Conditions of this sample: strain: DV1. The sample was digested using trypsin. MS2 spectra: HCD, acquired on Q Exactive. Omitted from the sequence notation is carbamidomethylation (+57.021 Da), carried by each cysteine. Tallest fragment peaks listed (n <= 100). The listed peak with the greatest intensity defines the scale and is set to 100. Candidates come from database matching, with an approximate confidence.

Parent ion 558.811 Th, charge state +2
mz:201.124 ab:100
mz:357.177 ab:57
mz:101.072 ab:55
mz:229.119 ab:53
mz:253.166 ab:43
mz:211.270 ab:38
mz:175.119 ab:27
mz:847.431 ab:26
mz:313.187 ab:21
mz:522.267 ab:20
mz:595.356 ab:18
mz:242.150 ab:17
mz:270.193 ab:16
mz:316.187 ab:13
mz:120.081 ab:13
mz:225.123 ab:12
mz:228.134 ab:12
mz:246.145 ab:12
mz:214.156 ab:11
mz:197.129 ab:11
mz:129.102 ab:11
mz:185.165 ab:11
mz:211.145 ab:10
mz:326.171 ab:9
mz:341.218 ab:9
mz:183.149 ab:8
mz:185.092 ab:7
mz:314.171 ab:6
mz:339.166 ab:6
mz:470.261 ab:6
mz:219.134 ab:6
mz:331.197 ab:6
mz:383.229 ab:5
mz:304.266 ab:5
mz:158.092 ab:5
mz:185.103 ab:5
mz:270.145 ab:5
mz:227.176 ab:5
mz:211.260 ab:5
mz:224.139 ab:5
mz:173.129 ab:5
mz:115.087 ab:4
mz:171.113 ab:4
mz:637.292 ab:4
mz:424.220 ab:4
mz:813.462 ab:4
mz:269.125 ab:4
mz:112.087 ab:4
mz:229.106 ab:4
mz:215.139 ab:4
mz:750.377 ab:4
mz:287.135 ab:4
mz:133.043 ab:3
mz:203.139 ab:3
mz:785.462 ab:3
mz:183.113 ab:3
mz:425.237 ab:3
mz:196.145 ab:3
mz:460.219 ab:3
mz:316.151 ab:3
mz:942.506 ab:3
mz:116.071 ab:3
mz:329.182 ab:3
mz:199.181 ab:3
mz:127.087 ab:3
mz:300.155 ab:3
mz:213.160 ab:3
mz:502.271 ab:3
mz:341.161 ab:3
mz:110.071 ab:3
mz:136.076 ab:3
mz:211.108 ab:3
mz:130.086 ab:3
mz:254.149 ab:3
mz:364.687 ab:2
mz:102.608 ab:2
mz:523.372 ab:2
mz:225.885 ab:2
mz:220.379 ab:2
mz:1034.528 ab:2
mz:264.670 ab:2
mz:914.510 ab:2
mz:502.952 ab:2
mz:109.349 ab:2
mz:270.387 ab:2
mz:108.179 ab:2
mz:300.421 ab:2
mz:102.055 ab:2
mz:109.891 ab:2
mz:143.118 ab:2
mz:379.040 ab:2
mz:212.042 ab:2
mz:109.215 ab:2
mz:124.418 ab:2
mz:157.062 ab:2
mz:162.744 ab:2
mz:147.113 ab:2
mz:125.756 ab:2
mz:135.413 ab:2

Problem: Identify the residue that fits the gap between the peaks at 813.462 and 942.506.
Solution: Measured gap 129.044 versus residue mass 129.043: a match to glutamate (E).

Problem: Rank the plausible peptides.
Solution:
- LRPIDFAER - 99%

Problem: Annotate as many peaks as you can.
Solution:
| m/z | ion |
|---|---|
| 175.119 | y1 |
| 522.267 | y4 |
| 637.292 | y5 |
| 750.377 | y6 |
| 847.431 | y7 |
| 424.220 | y7^2 |
| 502.271 | y8^2 |
| 270.193 | b2 |
| 595.356 | b5 |
| 813.462 | b7 |
| 942.506 | b8 |
| 158.092 | y1-NH3 |
| 287.135 | y2-NH3 |
| 253.166 | b2-NH3 |
| 785.462 | a7 |
| 914.510 | a8 |
| 326.171 | int. PID |
| 102.055 | immonium E |
| 112.087 | immonium R-NH3 |
| 120.081 | immonium F |

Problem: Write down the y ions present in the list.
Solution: y1, y4, y5, y6, y7 and y8.

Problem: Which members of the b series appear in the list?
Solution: b2, b5, b7 and b8.